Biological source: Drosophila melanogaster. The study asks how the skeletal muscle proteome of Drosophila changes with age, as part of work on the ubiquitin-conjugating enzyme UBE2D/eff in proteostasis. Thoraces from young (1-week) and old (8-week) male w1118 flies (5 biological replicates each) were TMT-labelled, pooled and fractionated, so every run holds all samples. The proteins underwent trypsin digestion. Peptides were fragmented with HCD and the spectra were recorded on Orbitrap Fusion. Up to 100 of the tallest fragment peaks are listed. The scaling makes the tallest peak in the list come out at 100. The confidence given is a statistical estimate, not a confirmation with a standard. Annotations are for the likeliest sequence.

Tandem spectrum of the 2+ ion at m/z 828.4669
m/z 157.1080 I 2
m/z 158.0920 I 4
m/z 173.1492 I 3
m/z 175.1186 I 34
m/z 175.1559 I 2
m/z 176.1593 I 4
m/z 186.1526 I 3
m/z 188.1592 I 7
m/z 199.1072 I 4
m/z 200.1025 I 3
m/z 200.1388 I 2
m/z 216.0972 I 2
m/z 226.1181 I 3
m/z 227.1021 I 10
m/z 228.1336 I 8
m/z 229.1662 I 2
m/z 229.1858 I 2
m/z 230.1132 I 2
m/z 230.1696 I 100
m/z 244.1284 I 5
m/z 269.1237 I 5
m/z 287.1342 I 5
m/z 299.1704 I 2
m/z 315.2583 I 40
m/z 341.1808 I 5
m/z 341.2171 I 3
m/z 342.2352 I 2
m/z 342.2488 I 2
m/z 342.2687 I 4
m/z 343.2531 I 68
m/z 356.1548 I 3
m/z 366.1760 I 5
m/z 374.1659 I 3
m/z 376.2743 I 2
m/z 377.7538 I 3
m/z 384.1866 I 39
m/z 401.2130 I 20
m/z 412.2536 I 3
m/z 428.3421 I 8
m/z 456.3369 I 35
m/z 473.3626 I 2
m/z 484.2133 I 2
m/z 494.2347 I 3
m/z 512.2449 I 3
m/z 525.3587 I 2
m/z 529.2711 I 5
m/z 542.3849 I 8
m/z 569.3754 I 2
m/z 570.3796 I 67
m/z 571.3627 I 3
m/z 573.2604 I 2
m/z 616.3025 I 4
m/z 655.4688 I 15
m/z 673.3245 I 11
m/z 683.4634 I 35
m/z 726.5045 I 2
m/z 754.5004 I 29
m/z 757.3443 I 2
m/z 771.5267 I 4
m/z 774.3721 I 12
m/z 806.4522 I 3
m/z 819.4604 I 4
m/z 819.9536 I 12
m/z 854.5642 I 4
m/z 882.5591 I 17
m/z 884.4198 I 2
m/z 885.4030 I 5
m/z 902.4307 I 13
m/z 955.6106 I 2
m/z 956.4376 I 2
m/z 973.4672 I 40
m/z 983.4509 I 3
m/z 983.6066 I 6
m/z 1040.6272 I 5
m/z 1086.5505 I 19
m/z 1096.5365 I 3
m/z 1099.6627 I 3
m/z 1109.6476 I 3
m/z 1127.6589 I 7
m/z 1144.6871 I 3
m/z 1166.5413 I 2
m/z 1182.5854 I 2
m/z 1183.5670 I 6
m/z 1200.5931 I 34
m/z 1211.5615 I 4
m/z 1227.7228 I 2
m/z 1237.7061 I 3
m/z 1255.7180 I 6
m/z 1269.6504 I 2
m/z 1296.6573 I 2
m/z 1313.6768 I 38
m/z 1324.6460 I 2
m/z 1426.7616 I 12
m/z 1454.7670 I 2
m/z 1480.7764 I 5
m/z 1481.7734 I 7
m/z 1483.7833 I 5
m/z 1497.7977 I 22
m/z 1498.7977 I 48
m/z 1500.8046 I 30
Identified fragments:
| m/z | ion |
|---|---|
| 175.1186 | y_1 |
| 401.2130 | y_3 |
| 529.2711 | y_4 |
| 616.3025 | y_5 |
| 673.3245 | y_6 |
| 774.3721 | y_7 |
| 902.4307 | y_8 |
| 973.4672 | y_9 |
| 1086.5505 | y_10 |
| 1200.5931 | y_11 |
| 1313.6768 | y_12 |
| 343.2531 | b_1 |
| 456.3369 | b_2 |
| 570.3796 | b_3 |
| 683.4634 | b_4 |
| 754.5004 | b_5 |
| 882.5591 | b_6 |
| 983.6066 | b_7 |
| 1040.6272 | b_8 |
| 1127.6589 | b_9 |
| 1255.7180 | b_10 |
| 157.1080 | y_1-H2O |
| 158.0920 | y_1-NH3 |
| 287.1342 | y_2-NH3 |
| 384.1866 | y_3-NH3 |
| 512.2449 | y_4-NH3 |
| 757.3443 | y_7-NH3 |
| 884.4198 | y_8-H2O |
| 885.4030 | y_8-NH3 |
| 956.4376 | y_9-NH3 |
| 1182.5854 | y_11-H2O |
| 1183.5670 | y_11-NH3 |
| 1296.6573 | y_12-NH3 |
| 1109.6476 | b_9-H2O |
| 1237.7061 | b_10-H2O |
| 315.2583 | a_1 |
| 428.3421 | a_2 |
| 542.3849 | a_3 |
| 655.4688 | a_4 |
| 726.5045 | a_5 |
| 854.5642 | a_6 |
| 955.6106 | a_7 |
| 1099.6627 | a_9 |
| 1227.7228 | a_10 |
| 819.4604 | parent-H2O++ |
| 819.9536 | parent-NH3++ |
| 199.1072 | int PE-CO |
| 200.1025 | int AQ |
| 200.1388 | int LN-CO |
| 216.0972 | int SQ |
| 226.1181 | int QP |
| 227.1021 | int PE |
| 228.1336 | int LN |
| 230.1132 | int QT |
| 299.1704 | int NIA |
| 341.2171 | int LNI |
| 374.1659 | int QTGS |
| 412.2536 | int LNIA |
| 230.1696 | intact tag |
Possible peptides: {"[+229.1629]-LLNIAQTGSQPER": "99%"}
Modified residues: a TMT 6/10/11-plex tag on the N-terminus; Calculated mass: 1654.9205 Da; Error: -0.8 ppm; Protein: LD21810p (Dmel\CG10383, Q9VJ64); Location: 108-120; Organism: Drosophila melanogaster; Measured neutral mass: 1654.919 Da; Stretches of unproven order: P11-E12